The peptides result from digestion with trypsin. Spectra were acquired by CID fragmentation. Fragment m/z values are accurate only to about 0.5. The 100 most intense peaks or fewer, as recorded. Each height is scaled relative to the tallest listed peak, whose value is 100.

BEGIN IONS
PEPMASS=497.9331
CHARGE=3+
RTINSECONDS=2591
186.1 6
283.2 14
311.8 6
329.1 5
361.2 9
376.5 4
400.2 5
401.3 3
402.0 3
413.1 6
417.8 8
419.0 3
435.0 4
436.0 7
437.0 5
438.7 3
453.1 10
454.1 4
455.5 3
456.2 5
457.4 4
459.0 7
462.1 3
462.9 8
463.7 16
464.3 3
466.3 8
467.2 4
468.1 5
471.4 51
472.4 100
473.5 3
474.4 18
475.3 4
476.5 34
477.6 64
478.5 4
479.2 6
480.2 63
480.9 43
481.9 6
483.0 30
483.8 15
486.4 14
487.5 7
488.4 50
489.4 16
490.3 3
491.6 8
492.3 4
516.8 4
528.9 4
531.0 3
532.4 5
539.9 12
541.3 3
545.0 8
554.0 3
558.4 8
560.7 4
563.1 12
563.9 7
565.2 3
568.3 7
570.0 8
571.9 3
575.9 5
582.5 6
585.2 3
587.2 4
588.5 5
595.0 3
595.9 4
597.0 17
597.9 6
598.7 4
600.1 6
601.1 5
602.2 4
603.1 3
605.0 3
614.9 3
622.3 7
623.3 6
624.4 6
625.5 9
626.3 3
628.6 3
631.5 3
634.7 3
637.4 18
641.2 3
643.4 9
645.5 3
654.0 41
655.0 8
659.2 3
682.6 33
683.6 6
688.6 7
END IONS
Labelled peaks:
y12 2+	654.0
y13 2+	682.6
y9 2+	474.4
y11 2+	597.0
y5 2+ or b3-NH3	283.2
y10 2+	539.9
y7 2+	361.2
y8 2+	417.8
y4	466.3
y6	622.3
b2	186.1
Best candidate: (cam)-AGNNMLLVGVHGPR
Conf.: 65%
Alternative assignments: anything else (prob. 35%)